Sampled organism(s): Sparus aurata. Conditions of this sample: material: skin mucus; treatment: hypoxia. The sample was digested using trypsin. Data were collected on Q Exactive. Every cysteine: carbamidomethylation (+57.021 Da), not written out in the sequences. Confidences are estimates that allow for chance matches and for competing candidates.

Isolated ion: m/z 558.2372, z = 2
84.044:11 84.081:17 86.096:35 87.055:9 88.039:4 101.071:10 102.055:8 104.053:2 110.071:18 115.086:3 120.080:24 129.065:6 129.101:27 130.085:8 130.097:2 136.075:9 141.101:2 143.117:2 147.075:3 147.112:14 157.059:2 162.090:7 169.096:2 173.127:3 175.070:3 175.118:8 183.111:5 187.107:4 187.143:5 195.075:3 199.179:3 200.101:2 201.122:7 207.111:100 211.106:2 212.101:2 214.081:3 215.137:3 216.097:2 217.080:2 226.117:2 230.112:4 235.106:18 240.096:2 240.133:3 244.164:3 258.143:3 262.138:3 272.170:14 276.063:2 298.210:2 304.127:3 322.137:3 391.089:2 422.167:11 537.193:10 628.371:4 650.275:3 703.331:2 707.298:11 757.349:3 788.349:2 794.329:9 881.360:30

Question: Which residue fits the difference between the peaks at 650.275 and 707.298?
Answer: gap=57.023; residue=glycine (G); residue mass=57.021

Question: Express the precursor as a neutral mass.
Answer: 1114.460 Da [(m/z − 1.00728) × 2].

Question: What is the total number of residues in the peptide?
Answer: Its length is 10 residues.

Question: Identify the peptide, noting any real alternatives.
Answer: SFSSGIDCDK (secure, 99%)

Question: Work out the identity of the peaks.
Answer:
- 147.112: y1
- 262.138: y2
- 422.167: y3
- 537.193: y4
- 650.275: y5
- 707.298: y6
- 794.329: y7
- 881.360: y8
- 235.106: b2
- 322.137: b3
- 129.101: y1-H2O
- 130.085: y1-NH3
- 304.127: b3-H2O
- 207.111: a2
- 147.075: SS-CO internal
- 157.059: SS-H2O internal
- 175.070: SS internal
- 240.133: SGI-H2O internal
- 258.143: SGI internal
- 276.063: DC internal
- 391.089: DCD internal
- 84.081: imm K-NH3
- 86.096: imm L/I
- 88.039: imm D
- 120.080: imm F

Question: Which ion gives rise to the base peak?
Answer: The peak at m/z 207.111 is assigned to a2, which represents the first 2 residues (SF), charge 1+, minus CO.

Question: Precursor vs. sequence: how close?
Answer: The computed m/z is 558.2373; the error is therefore -0.2 ppm.

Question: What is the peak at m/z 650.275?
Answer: The peak at m/z 650.275 comes from y5, that is, the last 5 residues (IDCDK), charge 1+.

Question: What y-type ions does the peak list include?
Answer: y1, y2, y3, y4, y5, y6, y7 and y8.